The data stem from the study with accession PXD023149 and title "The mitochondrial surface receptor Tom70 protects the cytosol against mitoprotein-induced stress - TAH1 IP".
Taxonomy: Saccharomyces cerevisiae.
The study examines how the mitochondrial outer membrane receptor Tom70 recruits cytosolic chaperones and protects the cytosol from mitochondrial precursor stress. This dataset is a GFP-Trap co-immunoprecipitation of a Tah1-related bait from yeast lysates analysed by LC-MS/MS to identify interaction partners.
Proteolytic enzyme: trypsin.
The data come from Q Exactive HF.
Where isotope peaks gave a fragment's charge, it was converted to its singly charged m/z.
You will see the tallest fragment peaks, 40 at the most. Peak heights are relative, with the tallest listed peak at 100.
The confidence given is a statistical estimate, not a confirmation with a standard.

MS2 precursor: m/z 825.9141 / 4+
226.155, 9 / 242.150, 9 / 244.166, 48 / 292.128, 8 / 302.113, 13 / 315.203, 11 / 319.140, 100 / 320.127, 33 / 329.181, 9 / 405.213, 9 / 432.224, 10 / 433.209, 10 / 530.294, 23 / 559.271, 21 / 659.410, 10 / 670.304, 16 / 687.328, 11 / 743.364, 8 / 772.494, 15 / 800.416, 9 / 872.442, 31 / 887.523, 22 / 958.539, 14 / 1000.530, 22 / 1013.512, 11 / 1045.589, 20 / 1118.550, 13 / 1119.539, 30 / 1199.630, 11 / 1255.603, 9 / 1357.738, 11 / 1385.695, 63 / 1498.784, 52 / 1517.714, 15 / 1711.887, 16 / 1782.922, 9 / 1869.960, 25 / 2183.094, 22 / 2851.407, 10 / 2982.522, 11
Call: NGFIQSLKDDPSQSANVLGEAQKLNDSQAPK at M+1
Confidence: 30%
Lower-ranked matches: NGFIQSLKDDPSQ[Deamidated]SANVLGEAQKLNDSQAPK (25%); NGFIQ[Deamidated]SLKDDPSQSANVLGEAQKLNDSQAPK (15%); N[Deamidated]GFIQSLKDDPSQSANVLGEAQKLNDSQAPK (10%)
Precursor neutral mass: 3299.627 Da (M+1 peak)
Identified fragments for the leading candidate:
226.155  y(2)-H2O
242.150  internal IQ
244.166  y(2)
302.113  b(3)-NH3
315.203  y(3)
319.140  b(3)
329.181  internal IQS
432.224  b(4)
530.294  y(5)
743.364  b(7)-NH3
872.442  y(8)
1000.530  y(9)
1118.550  b(10)
1199.630  y(11)
1385.695  y(13)
1498.784  y(14)
1517.714  b(14)
1711.887  y(16)
1782.922  y(17)
1869.960  y(18)
2851.407  y(27)-NH3